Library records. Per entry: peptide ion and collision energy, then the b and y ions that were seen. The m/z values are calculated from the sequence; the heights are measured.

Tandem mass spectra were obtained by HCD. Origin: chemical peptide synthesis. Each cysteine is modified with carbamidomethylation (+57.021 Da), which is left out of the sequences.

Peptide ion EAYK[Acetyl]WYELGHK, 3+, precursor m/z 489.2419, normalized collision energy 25
* mz=1102.5680, intensity=2, annotation=y8
* mz=932.4625, intensity=26, annotation=y7
* mz=746.3832, intensity=38, annotation=y6
* mz=720.3351, intensity=2, annotation=b5
* mz=668.8379, intensity=28, annotation=y10^2+
* mz=660.3064, intensity=4, annotation=b10^2+
* mz=633.3193, intensity=96, annotation=y9^2+
* mz=583.3198, intensity=49, annotation=y5
* mz=551.7877, intensity=100, annotation=y8^2+
* mz=534.2559, intensity=2, annotation=b4
* mz=466.7349, intensity=91, annotation=y7^2+
* mz=454.2773, intensity=41, annotation=y4
* mz=373.6952, intensity=36, annotation=y6^2+
* mz=341.1932, intensity=21, annotation=y3
* mz=292.1635, intensity=8, annotation=y5^2+
* mz=284.1717, intensity=5, annotation=y2
* mz=227.6423, intensity=7, annotation=y4^2+
* mz=201.0870, intensity=4, annotation=b2
* mz=147.1128, intensity=12, annotation=y1

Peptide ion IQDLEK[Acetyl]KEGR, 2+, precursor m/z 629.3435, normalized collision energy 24
* mz=1144.5957, intensity=9, annotation=y9
* mz=1026.5466, intensity=15, annotation=b8
* mz=1016.5371, intensity=100, annotation=y8
* mz=901.5101, intensity=27, annotation=y7
* mz=788.4261, intensity=28, annotation=y6
* mz=769.4091, intensity=4, annotation=b6
* mz=659.3835, intensity=34, annotation=y5
* mz=599.3035, intensity=10, annotation=b5
* mz=572.8015, intensity=57, annotation=y9^2+
* mz=508.7722, intensity=36, annotation=y8^2+
* mz=489.2780, intensity=14, annotation=y4
* mz=470.2609, intensity=4, annotation=b4
* mz=451.2587, intensity=12, annotation=y7^2+
* mz=361.1830, intensity=13, annotation=y3
* mz=357.1768, intensity=29, annotation=b3
* mz=242.1499, intensity=45, annotation=b2
* mz=232.1404, intensity=19, annotation=y2

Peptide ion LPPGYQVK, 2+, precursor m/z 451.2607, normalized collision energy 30
* mz=788.4301, intensity=7, annotation=y7
* mz=691.3774, intensity=100, annotation=y6
* mz=594.3246, intensity=8, annotation=y5
* mz=537.3031, intensity=3, annotation=y4
* mz=394.7187, intensity=67, annotation=y7^2+
* mz=374.2398, intensity=3, annotation=y3
* mz=346.1923, intensity=19, annotation=y6^2+
* mz=246.1812, intensity=2, annotation=y2
* mz=211.1441, intensity=15, annotation=b2
* mz=147.1128, intensity=5, annotation=y1

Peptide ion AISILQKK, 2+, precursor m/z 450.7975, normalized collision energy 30
* mz=829.5505, intensity=2, annotation=y7
* mz=716.4665, intensity=100, annotation=y6
* mz=629.4344, intensity=11, annotation=y5
* mz=516.3504, intensity=23, annotation=y4
* mz=415.2789, intensity=9, annotation=y7^2+
* mz=403.2664, intensity=7, annotation=y3
* mz=358.7369, intensity=16, annotation=y6^2+
* mz=315.2209, intensity=1, annotation=y5^2+
* mz=275.2078, intensity=10, annotation=y2
* mz=272.1605, intensity=7, annotation=b3
* mz=185.1284, intensity=23, annotation=b2
* mz=147.1128, intensity=5, annotation=y1

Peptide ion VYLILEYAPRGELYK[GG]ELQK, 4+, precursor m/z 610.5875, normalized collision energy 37
* mz=1164.6259, intensity=11, annotation=y8
* mz=1035.5834, intensity=4, annotation=y7
* mz=1032.5598, intensity=13, annotation=y16^2+
* mz=976.0178, intensity=71, annotation=y15^2+
* mz=922.4993, intensity=11, annotation=y6
* mz=919.4758, intensity=76, annotation=y14^2+
* mz=854.9545, intensity=81, annotation=y13^2+
* mz=773.4229, intensity=35, annotation=y12^2+
* mz=759.4359, intensity=19, annotation=y5
* mz=737.9042, intensity=28, annotation=y11^2+
* mz=613.3196, intensity=6, annotation=y14^3+
* mz=518.2953, intensity=7, annotation=y7^2+
* mz=517.2980, intensity=25, annotation=y4
* mz=489.3072, intensity=4, annotation=b4
* mz=461.7533, intensity=3, annotation=y6^2+
* mz=388.2554, intensity=23, annotation=y3
* mz=376.2231, intensity=30, annotation=b3
* mz=275.1714, intensity=26, annotation=y2
* mz=263.1390, intensity=100, annotation=b2
* mz=259.1526, intensity=4, annotation=y4^2+
* mz=147.1128, intensity=25, annotation=y1

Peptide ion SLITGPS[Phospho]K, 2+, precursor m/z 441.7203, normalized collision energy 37
* mz=682.3171, intensity=12, annotation=y6
* mz=569.2331, intensity=24, annotation=y5
* mz=468.1854, intensity=15, annotation=y4
* mz=411.1639, intensity=4, annotation=y3
* mz=201.1234, intensity=100, annotation=b2
* mz=147.1128, intensity=50, annotation=y1

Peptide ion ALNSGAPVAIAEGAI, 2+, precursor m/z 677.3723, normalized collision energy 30
* mz=965.5414, intensity=24, annotation=b11
* mz=894.5043, intensity=57, annotation=b10
* mz=840.4825, intensity=30, annotation=y9
* mz=781.4203, intensity=94, annotation=b9
* mz=710.3832, intensity=59, annotation=b8
* mz=644.3614, intensity=14, annotation=y7
* mz=573.3243, intensity=12, annotation=y6
* mz=514.2620, intensity=65, annotation=b6
* mz=460.2402, intensity=50, annotation=y5
* mz=443.2249, intensity=15, annotation=b5
* mz=389.2031, intensity=20, annotation=y4
* mz=386.2034, intensity=11, annotation=b4
* mz=299.1714, intensity=26, annotation=b3
* mz=260.1605, intensity=25, annotation=y3
* mz=203.1390, intensity=71, annotation=y2
* mz=185.1284, intensity=56, annotation=b2
* mz=132.1019, intensity=100, annotation=y1

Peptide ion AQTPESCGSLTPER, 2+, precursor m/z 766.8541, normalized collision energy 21
* mz=1358.5892, intensity=2, annotation=b13
* mz=1333.6052, intensity=24, annotation=y12
* mz=1232.5576, intensity=74, annotation=y11
* mz=1135.5048, intensity=3, annotation=y10
* mz=1132.4939, intensity=21, annotation=b11
* mz=1031.4463, intensity=8, annotation=b10
* mz=1006.4622, intensity=9, annotation=y9
* mz=919.4302, intensity=7, annotation=y8
* mz=918.3622, intensity=2, annotation=b9
* mz=831.3301, intensity=2, annotation=b8
* mz=774.3087, intensity=4, annotation=b7
* mz=759.3995, intensity=10, annotation=y7
* mz=731.3356, intensity=3, annotation=y13^2+
* mz=702.3781, intensity=4, annotation=y6
* mz=667.3063, intensity=84, annotation=y12^2+
* mz=616.7824, intensity=100, annotation=y11^2+
* mz=615.3461, intensity=3, annotation=y5
* mz=614.2780, intensity=2, annotation=b6
* mz=527.2460, intensity=3, annotation=b5
* mz=502.2620, intensity=19, annotation=y4
* mz=401.2143, intensity=47, annotation=y3
* mz=301.1506, intensity=51, annotation=b3
* mz=200.1030, intensity=37, annotation=b2
* mz=175.1190, intensity=3, annotation=y1

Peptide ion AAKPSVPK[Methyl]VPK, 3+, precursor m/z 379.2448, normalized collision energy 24
* mz=865.5505, intensity=10, annotation=y8
* mz=768.4978, intensity=8, annotation=y7
* mz=681.4658, intensity=4, annotation=y6
* mz=582.3973, intensity=45, annotation=y5
* mz=554.3297, intensity=8, annotation=b6
* mz=532.8450, intensity=7, annotation=y10^2+
* mz=497.3264, intensity=31, annotation=y9^2+
* mz=495.3108, intensity=5, annotation=b10^2+
* mz=485.3446, intensity=3, annotation=y4
* mz=455.2613, intensity=14, annotation=b5
* mz=446.7844, intensity=10, annotation=b9^2+
* mz=433.2789, intensity=100, annotation=y8^2+
* mz=343.2340, intensity=2, annotation=y3
* mz=291.7023, intensity=19, annotation=y5^2+
* mz=244.1656, intensity=7, annotation=y2
* mz=147.1128, intensity=6, annotation=y1
* mz=143.0815, intensity=9, annotation=b2

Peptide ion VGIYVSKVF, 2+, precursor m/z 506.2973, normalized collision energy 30
* mz=912.5189, intensity=40, annotation=y8
* mz=855.4974, intensity=6, annotation=y7
* mz=846.5084, intensity=18, annotation=b8
* mz=747.4399, intensity=34, annotation=b7
* mz=742.4134, intensity=100, annotation=y6
* mz=619.3450, intensity=2, annotation=b6
* mz=579.3501, intensity=69, annotation=y5
* mz=532.3130, intensity=8, annotation=b5
* mz=480.2816, intensity=67, annotation=y4
* mz=433.2445, intensity=28, annotation=b4
* mz=428.2524, intensity=10, annotation=y7^2+
* mz=393.2496, intensity=25, annotation=y3
* mz=371.7103, intensity=11, annotation=y6^2+
* mz=270.1812, intensity=56, annotation=b3
* mz=265.1547, intensity=15, annotation=y2
* mz=166.0863, intensity=54, annotation=y1
* mz=157.0972, intensity=26, annotation=b2

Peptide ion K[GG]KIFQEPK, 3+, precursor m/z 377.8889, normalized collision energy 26
* mz=889.5142, intensity=19, annotation=y7
* mz=888.4938, intensity=1, annotation=b6
* mz=761.4192, intensity=38, annotation=y6
* mz=759.4512, intensity=1, annotation=b5
* mz=648.3351, intensity=39, annotation=y5
* mz=501.2667, intensity=25, annotation=y4
* mz=484.3242, intensity=3, annotation=b3
* mz=445.2607, intensity=12, annotation=y7^2+
* mz=381.2133, intensity=3, annotation=y6^2+
* mz=380.2292, intensity=1, annotation=b5^2+
* mz=373.2082, intensity=8, annotation=y3
* mz=371.2401, intensity=5, annotation=b2
* mz=324.6712, intensity=6, annotation=y5^2+
* mz=244.1656, intensity=100, annotation=y2
* mz=147.1128, intensity=11, annotation=y1

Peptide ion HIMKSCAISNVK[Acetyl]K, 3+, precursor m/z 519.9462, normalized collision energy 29
* mz=1048.5455, intensity=16, annotation=y9
* mz=961.5135, intensity=3, annotation=y8
* mz=941.4695, intensity=3, annotation=b8
* mz=828.3855, intensity=10, annotation=b7
* mz=801.4829, intensity=29, annotation=y7
* mz=730.4457, intensity=35, annotation=y6
* mz=710.8862, intensity=39, annotation=y12^2+
* mz=706.3629, intensity=4, annotation=b12^2+
* mz=654.3441, intensity=66, annotation=y11^2+
* mz=621.3101, intensity=16, annotation=b11^2+
* mz=617.3617, intensity=100, annotation=y5
* mz=588.8239, intensity=15, annotation=y10^2+
* mz=571.7759, intensity=19, annotation=b10^2+
* mz=530.3297, intensity=17, annotation=y4
* mz=514.7545, intensity=5, annotation=b9^2+
* mz=510.2857, intensity=14, annotation=b4
* mz=471.2384, intensity=17, annotation=b8^2+
* mz=416.2867, intensity=5, annotation=y3
* mz=414.6964, intensity=32, annotation=b7^2+
* mz=382.1907, intensity=10, annotation=b3
* mz=379.1778, intensity=6, annotation=b6^2+
* mz=365.7265, intensity=3, annotation=y6^2+
* mz=317.2183, intensity=37, annotation=y2
* mz=299.1625, intensity=3, annotation=b5^2+
* mz=251.1503, intensity=44, annotation=b2
* mz=147.1128, intensity=30, annotation=y1

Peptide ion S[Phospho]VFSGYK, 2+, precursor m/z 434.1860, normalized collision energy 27
* mz=700.3665, intensity=11, annotation=y6
* mz=601.2980, intensity=100, annotation=y5
* mz=454.2296, intensity=29, annotation=y4
* mz=367.1976, intensity=8, annotation=y3
* mz=310.1761, intensity=3, annotation=y2
* mz=301.1526, intensity=12, annotation=y5^2+
* mz=267.0740, intensity=1, annotation=b2
* mz=147.1128, intensity=5, annotation=y1

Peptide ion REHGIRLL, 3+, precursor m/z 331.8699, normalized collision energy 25
* mz=708.4515, intensity=3, annotation=y6
* mz=571.3926, intensity=100, annotation=y5
* mz=514.3712, intensity=25, annotation=y4
* mz=480.2314, intensity=11, annotation=b4
* mz=431.7539, intensity=6, annotation=b7^2+
* mz=423.2099, intensity=10, annotation=b3
* mz=401.2871, intensity=29, annotation=y3
* mz=375.2119, intensity=14, annotation=b6^2+
* mz=354.7294, intensity=13, annotation=y6^2+
* mz=286.1510, intensity=36, annotation=b2
* mz=240.6193, intensity=13, annotation=b4^2+
* mz=212.1086, intensity=81, annotation=b3^2+
* mz=132.1019, intensity=8, annotation=y1